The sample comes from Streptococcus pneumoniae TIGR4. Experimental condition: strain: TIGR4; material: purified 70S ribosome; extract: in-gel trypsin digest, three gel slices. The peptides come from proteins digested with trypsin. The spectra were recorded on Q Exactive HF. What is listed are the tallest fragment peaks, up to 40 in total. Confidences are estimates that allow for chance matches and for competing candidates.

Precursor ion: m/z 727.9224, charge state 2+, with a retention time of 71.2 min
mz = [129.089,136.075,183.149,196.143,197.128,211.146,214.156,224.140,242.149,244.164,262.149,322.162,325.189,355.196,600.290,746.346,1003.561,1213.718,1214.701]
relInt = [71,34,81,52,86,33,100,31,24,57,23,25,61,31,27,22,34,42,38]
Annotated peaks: y2+ +PK 244.164 | y8+ 1003.561 | y10+ +PL 1213.718 | b2+ +QL 242.149 | y3-NH3+ 355.196 | b2-H2O+ 224.140 | a2+ 214.156 | int(LP-CO) 183.149 | int(LP) 211.146 | int(PLN) 325.189 | immonium Y 136.075
Hits:
#1 QLPLNLYQIQPK 90%
Molecular formula: C68H111N17O18
Cleavages seen: 3 of 11
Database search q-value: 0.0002
Protein: Proline--tRNA ligase (proS, Q97SR1)
Species: Streptococcus pneumoniae